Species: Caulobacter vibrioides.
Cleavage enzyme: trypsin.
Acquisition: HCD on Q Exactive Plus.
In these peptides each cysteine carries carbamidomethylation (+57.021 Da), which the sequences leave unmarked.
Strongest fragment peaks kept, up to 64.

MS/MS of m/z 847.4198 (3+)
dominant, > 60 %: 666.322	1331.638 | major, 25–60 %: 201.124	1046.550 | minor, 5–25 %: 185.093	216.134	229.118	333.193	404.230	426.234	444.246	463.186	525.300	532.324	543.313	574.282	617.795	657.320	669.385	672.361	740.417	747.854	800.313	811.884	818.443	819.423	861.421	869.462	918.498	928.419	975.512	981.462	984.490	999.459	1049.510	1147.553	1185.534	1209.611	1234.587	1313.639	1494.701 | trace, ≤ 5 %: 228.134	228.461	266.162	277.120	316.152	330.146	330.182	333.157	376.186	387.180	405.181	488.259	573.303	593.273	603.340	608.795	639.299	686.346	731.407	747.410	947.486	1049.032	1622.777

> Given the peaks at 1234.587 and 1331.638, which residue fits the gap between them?
The gap amounts to 97.051; the matching residue is proline (P) at residue mass 97.053.

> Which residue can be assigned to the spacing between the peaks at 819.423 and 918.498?
The two peaks differ by 99.075; this matches valine (V), residue mass 99.068.

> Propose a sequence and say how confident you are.
* DLSKVEFVGAYPSYDEAHKAWK | firm

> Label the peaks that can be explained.
m/z 185.09: internal PS
m/z 201.12: a2
m/z 216.13: internal SK
m/z 228.13: internal VGA
m/z 229.12: b2
m/z 266.16: internal HK
m/z 277.12: internal EF
m/z 316.15: b3
m/z 333.19: y2
m/z 376.19: internal VEF
m/z 404.23: y3
m/z 426.23: b4-18
m/z 444.25: b4
m/z 463.19: internal PSYD
m/z 488.26: b9^2
m/z 525.30: b5-18
m/z 532.32: y4
m/z 543.31: b5
m/z 574.28: y9^2
m/z 608.80: y10-18^2
m/z 617.80: y10^2
m/z 657.32: y11-18^2
m/z 666.32: y11^2
m/z 669.39: y5
m/z 672.36: b6
m/z 740.42: y6
m/z 747.85: y12^2
m/z 811.88: y14^2
m/z 819.42: b7
m/z 861.42: y15^2
m/z 869.46: y7
m/z 918.50: b8
m/z 975.51: b9
m/z 984.49: y8
m/z 1046.55: b10
m/z 1147.55: y9
m/z 1209.61: b11
m/z 1234.59: y10
m/z 1313.64: y11-18
m/z 1331.64: y11
m/z 1494.70: y12
m/z 1622.78: y14

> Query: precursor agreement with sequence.
The m/z should be 847.4201 in theory, so the error is -0.3 ppm.

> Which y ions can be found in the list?
y2, y3, y4, y5, y6, y7, y8, y9, y10, y11, y12, y14 and y15.

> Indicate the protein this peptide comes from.
Inositol monophosphatase (CCNA_00309, A0A0H3C6H7), residues 28 to 49.